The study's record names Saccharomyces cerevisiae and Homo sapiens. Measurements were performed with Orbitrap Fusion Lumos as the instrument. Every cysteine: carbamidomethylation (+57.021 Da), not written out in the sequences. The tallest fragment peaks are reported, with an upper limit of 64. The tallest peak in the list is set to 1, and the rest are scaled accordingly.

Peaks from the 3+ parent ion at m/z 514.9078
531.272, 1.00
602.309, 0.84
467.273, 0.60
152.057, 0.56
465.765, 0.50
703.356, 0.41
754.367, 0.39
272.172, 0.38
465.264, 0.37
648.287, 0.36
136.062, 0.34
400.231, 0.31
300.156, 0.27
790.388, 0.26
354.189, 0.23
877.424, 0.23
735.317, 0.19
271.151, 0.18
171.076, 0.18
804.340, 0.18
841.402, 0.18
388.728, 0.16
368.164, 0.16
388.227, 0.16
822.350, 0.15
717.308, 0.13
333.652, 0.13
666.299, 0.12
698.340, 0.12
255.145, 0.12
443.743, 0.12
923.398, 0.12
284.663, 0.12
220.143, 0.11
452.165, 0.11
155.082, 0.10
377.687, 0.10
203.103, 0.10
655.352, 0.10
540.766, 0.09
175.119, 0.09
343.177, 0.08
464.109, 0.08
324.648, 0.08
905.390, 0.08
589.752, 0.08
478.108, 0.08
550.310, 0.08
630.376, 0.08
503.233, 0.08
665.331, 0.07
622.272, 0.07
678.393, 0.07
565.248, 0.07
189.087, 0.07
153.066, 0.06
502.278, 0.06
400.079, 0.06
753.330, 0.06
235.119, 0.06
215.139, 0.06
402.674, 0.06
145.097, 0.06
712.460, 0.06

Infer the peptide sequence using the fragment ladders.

Neutral mass 1541.702 Da (precursor m/z 514.9078, 3+).

From a start of water plus a proton (19.018), the y ions read from the C-terminal end:
y1 175.119: +156.101 = R
y2 272.172: +97.053 = P
y3 400.231: +128.059 = Q
y4 531.272: +131.041 = M
y5 602.309: +71.037 = A
y6 703.356: +101.047 = T
y7 790.388: +87.032 = S
y8 877.424: +87.036 = S
End of the y ladder to MH+: 665.28 = a stretch that the mass alone does not identify

b ions, from the N-terminus, starting at a proton (1.007):
b2 271.151: +270.144 = a gap consistent with N + R
b3 452.165: +181.014 = T(+79.97)
b4 565.248: +113.083 = L/I
b5 666.299: +101.051 = T
b6 753.330: +87.031 = S

Sequence with mass gaps: [gap 270.144]T[Phospho]LTSSTAMQPR. Mass does not tell L from I, so L stands for either.

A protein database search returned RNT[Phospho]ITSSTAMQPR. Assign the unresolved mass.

270.144: RN, 270.144 by calculation
The peptide's calculated mass is 1541.702 Da.

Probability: 99%
Interpreted peaks:
mz,ion
531.272,y4
602.309,y5
467.273,b4-H3PO4
703.356,y6
272.172,y2
648.287,b5-H2O
400.231,y3
790.388,y7
354.189,b3-H3PO4
877.424,y8
735.317,b6-H2O
271.151,b2
171.076,int(TS-H2O)
368.164,b6-H2O++
822.350,b7-H2O
333.652,b5++
666.299,b5
255.145,y2-NH3
923.398,b8-H2O
284.663,b5-H3PO4++
452.165,b3
655.352,b6-H3PO4
175.119,y1
343.177,y6-H2O++
324.648,b5-H2O++
565.248,b4
189.087,int(TS)
753.330,b6
215.139,int(IT)